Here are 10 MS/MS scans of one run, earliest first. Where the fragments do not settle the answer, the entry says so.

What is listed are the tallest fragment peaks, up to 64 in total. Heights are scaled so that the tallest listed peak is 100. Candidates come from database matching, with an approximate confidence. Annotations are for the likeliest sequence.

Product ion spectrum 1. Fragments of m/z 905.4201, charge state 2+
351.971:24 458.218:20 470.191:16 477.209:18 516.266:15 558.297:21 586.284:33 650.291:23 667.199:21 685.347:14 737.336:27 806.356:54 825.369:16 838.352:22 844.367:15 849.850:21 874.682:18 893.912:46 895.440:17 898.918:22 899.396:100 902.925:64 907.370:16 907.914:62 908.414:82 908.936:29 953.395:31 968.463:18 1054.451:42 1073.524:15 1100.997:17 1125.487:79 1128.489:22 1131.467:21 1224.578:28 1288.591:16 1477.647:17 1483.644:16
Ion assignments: y6 at 650.291, y7 at 737.336, y9 at 953.395, y9^2 at 477.209, y10 at 1054.451, y11 at 1125.487, y12 at 1224.578, y15 at 1483.644, y16^2 at 806.356, b6 at 586.284, b7 at 685.347, b11 at 1073.524, y4-H2O at 458.218, b10-H2O at 968.463
Best candidate: VVQDGSVATESSSSEEAK, probability 90%
Elemental formula: C72H120N20O34; Intensity explained: 37%; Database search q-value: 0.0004; Neutral mass: 1808.826 Da; Peptide ends: one end was not made by the enzyme

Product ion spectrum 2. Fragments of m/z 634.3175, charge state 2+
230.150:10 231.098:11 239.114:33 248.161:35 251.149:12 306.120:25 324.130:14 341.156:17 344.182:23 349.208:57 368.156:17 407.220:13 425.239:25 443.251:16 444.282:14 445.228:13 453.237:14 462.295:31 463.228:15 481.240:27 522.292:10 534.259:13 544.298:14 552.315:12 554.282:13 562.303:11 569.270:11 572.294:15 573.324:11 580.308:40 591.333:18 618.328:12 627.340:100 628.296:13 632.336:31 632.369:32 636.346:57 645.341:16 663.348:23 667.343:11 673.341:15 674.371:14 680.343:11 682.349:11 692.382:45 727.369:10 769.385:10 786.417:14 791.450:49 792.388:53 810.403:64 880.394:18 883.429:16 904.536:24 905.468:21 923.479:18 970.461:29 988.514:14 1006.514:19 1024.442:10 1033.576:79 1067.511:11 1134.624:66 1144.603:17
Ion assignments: y3 at 341.156, y5 at 569.270, y6 at 682.349, y7 at 769.385, y8 at 883.429, y9 at 970.461, y10 at 1067.511, y10^2 at 534.259, y3-NH3 at 324.130, b5-H2O at 481.240, b8-H2O at 810.403
Best candidate: LSPSNSLEVHAN, probability 90%
Elemental formula: C53H86N16O20; Intensity explained: 15%; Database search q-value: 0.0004; Neutral mass: 1266.620 Da; Peptide ends: one end was not made by the enzyme

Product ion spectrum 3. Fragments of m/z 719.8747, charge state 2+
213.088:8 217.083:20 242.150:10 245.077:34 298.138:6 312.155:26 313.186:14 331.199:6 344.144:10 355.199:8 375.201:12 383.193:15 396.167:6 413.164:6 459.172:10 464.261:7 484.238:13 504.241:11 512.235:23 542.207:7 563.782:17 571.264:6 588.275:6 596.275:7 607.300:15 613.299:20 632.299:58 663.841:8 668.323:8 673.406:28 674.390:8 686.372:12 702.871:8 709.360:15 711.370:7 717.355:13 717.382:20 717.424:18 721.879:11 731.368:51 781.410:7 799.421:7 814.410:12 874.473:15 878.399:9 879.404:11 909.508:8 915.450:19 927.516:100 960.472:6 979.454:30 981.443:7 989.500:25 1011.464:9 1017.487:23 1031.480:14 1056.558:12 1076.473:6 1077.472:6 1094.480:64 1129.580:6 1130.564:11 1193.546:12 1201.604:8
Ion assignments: y8 at 927.516, y8^2 at 464.261, y9 at 1056.558, b2 at 213.088, b3 at 312.155, b4 at 383.193, b5 at 512.235, y8-H2O at 909.508, a4 at 355.199, a5 at 484.238, internal AEP at 298.138, internal PSK at 313.186, internal PPSKEE at 668.323
Best candidate: PDVAEPPSKEELK, probability 65%; something else, probability 35%
Neutral mass: 1437.735 Da

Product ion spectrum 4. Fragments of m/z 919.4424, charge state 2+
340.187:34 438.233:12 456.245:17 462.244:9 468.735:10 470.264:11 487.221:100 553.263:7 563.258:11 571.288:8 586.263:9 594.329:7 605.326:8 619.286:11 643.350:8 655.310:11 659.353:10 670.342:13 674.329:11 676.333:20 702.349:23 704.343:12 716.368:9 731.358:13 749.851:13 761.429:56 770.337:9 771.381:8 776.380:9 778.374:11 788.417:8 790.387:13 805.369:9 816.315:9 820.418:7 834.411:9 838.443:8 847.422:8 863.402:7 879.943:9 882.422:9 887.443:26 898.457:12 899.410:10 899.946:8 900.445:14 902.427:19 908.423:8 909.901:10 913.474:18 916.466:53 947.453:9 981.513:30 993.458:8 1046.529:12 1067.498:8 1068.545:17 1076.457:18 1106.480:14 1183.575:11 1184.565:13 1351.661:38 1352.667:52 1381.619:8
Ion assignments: y7 at 761.429, y9 at 981.513, y10 at 1068.545, y11 at 1183.575, y13 at 1351.661, y13^2 at 676.333, y14^2 at 749.851, b3 at 340.187, b4 at 487.221, b6 at 655.310, b7 at 770.337, y15-H2O^2 at 805.369, precursor-CH4SO^2 at 887.443, y13 iso1 at 1352.667
Best candidate: (+26.02)-LAEM(+15.99)PADSGYPAYLAAR, probability 40%; something else, probability 60%
Neutral mass: 1836.870 Da

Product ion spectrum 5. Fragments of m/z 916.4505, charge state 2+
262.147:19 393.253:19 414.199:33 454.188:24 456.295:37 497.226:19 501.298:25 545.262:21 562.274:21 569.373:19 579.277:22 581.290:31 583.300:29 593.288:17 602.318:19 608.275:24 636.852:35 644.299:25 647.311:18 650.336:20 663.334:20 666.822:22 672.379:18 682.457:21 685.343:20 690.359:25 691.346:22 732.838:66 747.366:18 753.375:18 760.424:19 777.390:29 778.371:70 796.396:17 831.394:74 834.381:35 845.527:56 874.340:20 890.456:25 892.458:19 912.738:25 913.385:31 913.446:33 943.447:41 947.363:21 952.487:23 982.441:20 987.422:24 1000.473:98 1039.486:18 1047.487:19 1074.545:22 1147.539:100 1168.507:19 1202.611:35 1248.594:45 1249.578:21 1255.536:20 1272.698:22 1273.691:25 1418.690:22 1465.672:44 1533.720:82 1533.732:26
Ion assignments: y3 at 393.253, y8 at 943.447, y9 at 1000.473, y10 at 1147.539, y11 at 1248.594, y13 at 1418.690, y14 at 1533.720, y15^2 at 831.394, b4 at 414.199, b7 at 685.343, y6-H2O at 691.346, b5-NH3 at 454.188
Best candidate: GLQN(+0.98)GLTFGSFDSNFVK, probability 99%
Elemental formula: C83H122N20O27; Intensity explained: 30%; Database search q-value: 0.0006; Neutral mass: 1830.886 Da

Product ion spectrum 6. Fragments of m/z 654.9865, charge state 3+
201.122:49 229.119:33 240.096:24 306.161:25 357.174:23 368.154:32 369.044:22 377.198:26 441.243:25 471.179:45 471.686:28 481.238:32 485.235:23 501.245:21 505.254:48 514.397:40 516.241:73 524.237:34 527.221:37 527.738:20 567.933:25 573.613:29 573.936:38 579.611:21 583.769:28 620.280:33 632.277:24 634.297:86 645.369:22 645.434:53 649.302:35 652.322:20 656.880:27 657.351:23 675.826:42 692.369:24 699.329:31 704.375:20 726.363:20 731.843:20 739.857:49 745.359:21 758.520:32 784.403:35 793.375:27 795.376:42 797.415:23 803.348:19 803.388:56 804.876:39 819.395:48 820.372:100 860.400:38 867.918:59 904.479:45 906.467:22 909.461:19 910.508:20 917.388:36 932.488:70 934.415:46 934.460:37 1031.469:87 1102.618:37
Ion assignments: no assignments
Best candidate: unassigned
Neutral mass: 1961.938 Da

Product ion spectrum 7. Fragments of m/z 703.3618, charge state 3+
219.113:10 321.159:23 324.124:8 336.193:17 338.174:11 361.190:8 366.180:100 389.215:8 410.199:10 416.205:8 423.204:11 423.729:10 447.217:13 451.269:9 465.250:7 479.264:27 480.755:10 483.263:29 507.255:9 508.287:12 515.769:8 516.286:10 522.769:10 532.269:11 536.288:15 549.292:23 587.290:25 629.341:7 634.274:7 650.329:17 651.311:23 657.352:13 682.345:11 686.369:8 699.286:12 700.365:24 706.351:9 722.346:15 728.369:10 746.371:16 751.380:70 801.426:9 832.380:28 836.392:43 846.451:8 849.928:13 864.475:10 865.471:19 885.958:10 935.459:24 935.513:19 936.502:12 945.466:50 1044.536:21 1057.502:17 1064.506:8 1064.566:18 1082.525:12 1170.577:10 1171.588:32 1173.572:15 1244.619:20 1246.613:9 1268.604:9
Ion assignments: no assignments
Best candidate: none found
Neutral mass: 2107.064 Da

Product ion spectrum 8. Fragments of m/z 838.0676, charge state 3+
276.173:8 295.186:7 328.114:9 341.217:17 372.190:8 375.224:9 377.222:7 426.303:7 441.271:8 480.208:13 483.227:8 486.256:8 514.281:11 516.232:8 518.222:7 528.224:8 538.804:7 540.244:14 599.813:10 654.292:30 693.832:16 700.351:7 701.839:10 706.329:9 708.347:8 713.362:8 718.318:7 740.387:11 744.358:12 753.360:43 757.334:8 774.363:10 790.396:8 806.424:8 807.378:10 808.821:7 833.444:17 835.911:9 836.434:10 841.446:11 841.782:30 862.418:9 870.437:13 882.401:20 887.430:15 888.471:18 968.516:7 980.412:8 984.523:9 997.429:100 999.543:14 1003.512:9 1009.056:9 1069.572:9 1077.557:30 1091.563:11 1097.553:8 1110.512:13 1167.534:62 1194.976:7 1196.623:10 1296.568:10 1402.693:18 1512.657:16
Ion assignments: y4 at 540.244, y5 at 654.292, y6 at 753.360, y7 at 882.401, y8 at 997.429, y9 at 1110.512, y10 at 1167.534, y11 at 1296.568, y13 at 1512.657, b3 at 341.217, b7 at 740.387, b13 at 1402.693, y8-NH3 at 980.412, b8-NH3 at 870.437, b10-H2O at 1069.572
Best candidate: LLNIN(+0.98)GNFISEEGIDEVNDMFK, probability 80%; LLNINGN(+0.98)FISEEGIDEVNDMFK, probability 10%
Neutral mass: 2511.181 Da

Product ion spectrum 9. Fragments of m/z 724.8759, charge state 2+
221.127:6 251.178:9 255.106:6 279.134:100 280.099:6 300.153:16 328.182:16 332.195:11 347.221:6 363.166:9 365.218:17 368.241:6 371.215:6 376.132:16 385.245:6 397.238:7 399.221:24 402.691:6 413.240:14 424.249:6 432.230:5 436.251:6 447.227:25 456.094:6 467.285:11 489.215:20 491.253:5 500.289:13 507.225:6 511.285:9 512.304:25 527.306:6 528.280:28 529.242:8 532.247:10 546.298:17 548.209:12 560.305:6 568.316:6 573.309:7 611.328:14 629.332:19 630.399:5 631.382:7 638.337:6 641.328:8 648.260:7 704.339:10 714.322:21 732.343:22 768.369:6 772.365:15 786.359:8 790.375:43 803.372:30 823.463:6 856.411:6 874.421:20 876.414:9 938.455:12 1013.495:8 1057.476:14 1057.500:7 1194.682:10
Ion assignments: y2 at 280.099, y5 at 507.225, y8 at 790.375, b3 at 328.182, b4 at 399.221, b5 at 512.304, y4-H2O at 376.132, y5-H2O at 489.215, y8-H2O at 772.365, internal LDA at 300.153, internal ALF at 332.195, internal LDAL at 413.240, internal PSVLGG at 511.285
Best candidate: VLDALFPSVLGGTC(+57.02), probability 85%; something else, probability 15%
Elemental formula: C65H105N15O20S; Intensity explained: 26%; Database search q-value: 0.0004; Neutral mass: 1447.737 Da; Peptide ends: one end was not made by the enzyme

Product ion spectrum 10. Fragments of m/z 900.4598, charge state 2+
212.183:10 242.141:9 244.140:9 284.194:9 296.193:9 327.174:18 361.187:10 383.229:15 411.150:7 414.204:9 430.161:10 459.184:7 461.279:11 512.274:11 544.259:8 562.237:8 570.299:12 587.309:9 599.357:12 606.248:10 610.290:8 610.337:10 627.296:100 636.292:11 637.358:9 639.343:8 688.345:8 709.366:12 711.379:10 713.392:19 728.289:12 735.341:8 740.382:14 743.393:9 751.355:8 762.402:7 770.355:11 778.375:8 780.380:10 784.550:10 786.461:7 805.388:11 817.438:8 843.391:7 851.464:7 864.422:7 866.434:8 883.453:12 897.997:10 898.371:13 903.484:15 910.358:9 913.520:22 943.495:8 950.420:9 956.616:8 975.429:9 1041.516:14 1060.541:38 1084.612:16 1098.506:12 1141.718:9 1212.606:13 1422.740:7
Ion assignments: y7 at 864.422, y9 at 1060.541, y10^2 at 587.309, y12^2 at 709.366, b3 at 296.193, b4 at 383.229, b5 at 512.274, b6 at 627.296, b7 at 740.382
Best candidate: (+26.02)-VLGSEDLPVFALQDDR, probability 40%; something else, probability 60%
Neutral mass: 1798.905 Da

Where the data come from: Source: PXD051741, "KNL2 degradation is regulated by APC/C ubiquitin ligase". The sample derives from Arabidopsis thaliana. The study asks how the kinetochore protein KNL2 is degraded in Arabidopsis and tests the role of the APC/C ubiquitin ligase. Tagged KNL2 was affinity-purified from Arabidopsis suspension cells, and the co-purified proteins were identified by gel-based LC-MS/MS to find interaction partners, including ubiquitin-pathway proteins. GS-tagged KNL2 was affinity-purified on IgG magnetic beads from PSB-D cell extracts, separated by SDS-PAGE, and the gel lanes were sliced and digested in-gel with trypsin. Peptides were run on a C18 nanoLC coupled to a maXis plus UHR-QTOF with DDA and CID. Sample details: extract: IgG bead affinity purification, in-gel tryptic digest. Digestion: trypsin. Instrument: maXis.